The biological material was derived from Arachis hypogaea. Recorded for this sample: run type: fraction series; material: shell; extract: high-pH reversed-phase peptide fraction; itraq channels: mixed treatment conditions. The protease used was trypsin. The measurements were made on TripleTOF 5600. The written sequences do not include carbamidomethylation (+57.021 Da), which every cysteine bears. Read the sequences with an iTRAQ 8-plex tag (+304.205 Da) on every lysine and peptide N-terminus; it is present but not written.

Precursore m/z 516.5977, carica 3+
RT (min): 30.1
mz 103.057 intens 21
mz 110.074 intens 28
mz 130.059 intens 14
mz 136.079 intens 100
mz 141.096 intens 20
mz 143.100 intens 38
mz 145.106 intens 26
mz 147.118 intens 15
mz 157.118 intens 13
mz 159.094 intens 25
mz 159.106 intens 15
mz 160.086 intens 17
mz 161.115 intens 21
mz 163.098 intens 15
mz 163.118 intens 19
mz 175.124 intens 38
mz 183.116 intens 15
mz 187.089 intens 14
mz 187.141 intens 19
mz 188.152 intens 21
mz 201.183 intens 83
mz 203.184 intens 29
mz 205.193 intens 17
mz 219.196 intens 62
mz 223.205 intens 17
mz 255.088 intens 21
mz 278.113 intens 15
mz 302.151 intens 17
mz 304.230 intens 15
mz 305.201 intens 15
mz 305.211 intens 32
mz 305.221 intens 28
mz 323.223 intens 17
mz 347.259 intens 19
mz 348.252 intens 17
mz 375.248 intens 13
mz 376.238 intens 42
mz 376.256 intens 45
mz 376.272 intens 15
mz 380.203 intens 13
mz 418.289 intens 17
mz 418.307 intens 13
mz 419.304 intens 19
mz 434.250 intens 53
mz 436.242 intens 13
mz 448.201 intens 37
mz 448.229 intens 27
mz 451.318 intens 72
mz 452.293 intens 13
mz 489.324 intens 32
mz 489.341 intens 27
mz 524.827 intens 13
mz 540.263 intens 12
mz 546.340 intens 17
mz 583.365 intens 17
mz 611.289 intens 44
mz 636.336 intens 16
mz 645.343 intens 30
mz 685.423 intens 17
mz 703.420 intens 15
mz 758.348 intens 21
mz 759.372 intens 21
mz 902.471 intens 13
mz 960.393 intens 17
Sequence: ALVDSFYGTDR (fairly high, 90%)
Molecular formula: C62[13C]7H106N17[15N]O22
Calculated mass: 1546.7934 Da
Mass error: -14.3 ppm
Bonds covered: 7 of 10
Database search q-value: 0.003
Protein match: Plastid lipid-associated protein/fibrillin conserved domain-containing protein (Ahy_A04g021162, A0A445DJV5)
Protein positions: 90-100
Taxon: Arachis hypogaea
Order not fixed by the main ion series: Y7-D10
What each peak is: 136.079 -> imm. Y; 175.124 -> y1; 348.252 -> a1; 376.256 -> b1; 489.341 -> b2; 611.289 -> y5; 685.423 -> b4-18; 703.420 -> b4; 758.348 -> y6; 960.393 -> y8